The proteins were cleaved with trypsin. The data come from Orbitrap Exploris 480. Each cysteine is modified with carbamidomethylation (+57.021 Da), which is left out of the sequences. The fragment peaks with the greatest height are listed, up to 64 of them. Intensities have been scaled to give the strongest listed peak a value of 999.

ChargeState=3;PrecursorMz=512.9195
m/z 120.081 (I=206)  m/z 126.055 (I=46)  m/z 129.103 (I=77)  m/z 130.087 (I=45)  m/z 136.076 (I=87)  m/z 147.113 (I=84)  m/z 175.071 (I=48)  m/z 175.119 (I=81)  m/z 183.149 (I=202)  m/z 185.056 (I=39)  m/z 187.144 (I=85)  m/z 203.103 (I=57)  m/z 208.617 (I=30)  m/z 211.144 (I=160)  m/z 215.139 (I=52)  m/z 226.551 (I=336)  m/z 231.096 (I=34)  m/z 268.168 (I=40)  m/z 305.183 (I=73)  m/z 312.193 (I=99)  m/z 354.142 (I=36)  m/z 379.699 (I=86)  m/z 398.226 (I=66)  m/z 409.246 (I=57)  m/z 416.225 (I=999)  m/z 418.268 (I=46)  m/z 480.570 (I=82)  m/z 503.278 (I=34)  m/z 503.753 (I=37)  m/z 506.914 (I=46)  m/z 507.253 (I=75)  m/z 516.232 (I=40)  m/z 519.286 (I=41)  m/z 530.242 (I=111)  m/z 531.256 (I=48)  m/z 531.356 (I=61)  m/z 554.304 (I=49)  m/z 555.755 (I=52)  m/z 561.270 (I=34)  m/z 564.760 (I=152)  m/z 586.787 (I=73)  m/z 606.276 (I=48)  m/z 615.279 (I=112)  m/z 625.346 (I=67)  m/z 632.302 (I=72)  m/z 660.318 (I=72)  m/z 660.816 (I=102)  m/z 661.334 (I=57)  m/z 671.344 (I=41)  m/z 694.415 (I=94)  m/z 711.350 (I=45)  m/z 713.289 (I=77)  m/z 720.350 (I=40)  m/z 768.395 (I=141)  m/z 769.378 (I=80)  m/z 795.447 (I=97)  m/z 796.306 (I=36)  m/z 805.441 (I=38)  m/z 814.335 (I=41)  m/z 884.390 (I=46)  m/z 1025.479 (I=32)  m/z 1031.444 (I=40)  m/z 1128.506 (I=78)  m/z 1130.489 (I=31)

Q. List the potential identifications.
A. PPLTPFDHTDPGSR
Match confidence: secure, 98%
Other candidates: -

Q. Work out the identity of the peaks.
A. y1 at 175.119; y4 at 416.225; y4^2+ at 208.617; y5 at 531.256; y6 at 632.302; y8 at 884.390; y9 at 1031.444; y9^2+ at 516.232; y10 at 1128.506; y10^2+ at 564.760; y11^2+ at 615.279; y13^2+ at 720.350; y13^3+ at 480.570; b4 at 409.246; b7 at 768.395; b9^2+ at 503.753; b10^2+ at 561.270; y10-H2O^2+ at 555.755; y11-H2O^2+ at 606.276; y13-H2O^2+ at 711.350; precursor-H2O^3+ at 506.914; precursor-NH3^3+ at 507.253; internal-PL-CO at 183.149; internal-LT-CO at 187.144; internal-PL at 211.144; internal-LT at 215.139; internal-PLT at 312.193; internal-DHT at 354.142; internal-PLTPFD at 671.344; internal-PFDHTD at 713.289; immonium F at 120.081